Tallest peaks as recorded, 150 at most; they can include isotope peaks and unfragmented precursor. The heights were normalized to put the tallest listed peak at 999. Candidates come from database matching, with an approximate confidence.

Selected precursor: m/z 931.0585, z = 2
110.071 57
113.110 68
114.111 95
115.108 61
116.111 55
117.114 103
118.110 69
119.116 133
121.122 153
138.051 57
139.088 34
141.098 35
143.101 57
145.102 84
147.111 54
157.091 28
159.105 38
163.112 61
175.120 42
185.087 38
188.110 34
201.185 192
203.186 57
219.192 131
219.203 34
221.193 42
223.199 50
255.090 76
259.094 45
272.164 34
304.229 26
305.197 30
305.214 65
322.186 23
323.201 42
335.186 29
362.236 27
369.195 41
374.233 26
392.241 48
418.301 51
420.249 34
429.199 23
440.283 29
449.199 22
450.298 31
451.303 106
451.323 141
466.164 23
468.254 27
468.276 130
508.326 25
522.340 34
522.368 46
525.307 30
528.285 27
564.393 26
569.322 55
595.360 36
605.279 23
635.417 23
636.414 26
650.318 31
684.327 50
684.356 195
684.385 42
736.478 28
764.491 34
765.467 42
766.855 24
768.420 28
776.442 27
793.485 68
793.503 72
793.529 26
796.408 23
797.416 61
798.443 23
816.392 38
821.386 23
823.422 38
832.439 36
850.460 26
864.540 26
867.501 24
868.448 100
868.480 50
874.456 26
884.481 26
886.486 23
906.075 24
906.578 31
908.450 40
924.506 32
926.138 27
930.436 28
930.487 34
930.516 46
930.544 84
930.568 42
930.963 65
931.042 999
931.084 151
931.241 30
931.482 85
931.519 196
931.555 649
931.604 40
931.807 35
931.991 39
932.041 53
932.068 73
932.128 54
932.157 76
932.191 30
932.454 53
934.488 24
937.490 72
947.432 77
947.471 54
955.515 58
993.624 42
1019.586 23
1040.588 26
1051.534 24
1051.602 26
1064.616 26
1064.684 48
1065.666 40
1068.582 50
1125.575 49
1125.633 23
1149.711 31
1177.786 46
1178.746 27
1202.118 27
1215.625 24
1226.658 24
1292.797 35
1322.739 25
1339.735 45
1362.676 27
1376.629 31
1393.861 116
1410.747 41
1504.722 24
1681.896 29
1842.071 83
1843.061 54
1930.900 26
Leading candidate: (itraq8)-YTDIASLGTLAK(itraq8)
Confidence in the match: very strong
Mods: an iTRAQ 8-plex tag on the N-terminus and an iTRAQ 8-plex tag on K12; Backbone bonds with an ion: 10 of 11; Observed mass: 1860.102 Da; Residues the ladder does not order: I4-A5
Peak identities: 113.11 reporter, 114.11 reporter, 115.11 reporter, 116.11 reporter, 117.11 reporter, 118.11 reporter, 119.12 reporter, 121.12 reporter, 305.21 intact tag, 440.28 a(1), 451.32 y(1), 468.28 b(1), 569.32 b(2), 684.36 b(3), 736.48 y(4), 793.50 y(5), 850.46 b(5)-H2O, 868.48 b(5), 906.58 y(6), 931.04 p(2+), 937.49 b(6)-H2O, 955.52 b(6), 993.62 y(7), 1040.59 a(7), 1068.58 b(7), 1226.66 b(9), 1292.80 y(10), 1339.74 b(10)

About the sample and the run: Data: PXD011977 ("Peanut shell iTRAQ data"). The origin of the sample is Arachis hypogaea. Experimental condition: run type: fraction series; material: shell; extract: high-pH reversed-phase peptide fraction; itraq channels: mixed treatment conditions. Protein digestion was performed with trypsin. The instrument in this experiment was TripleTOF 5600.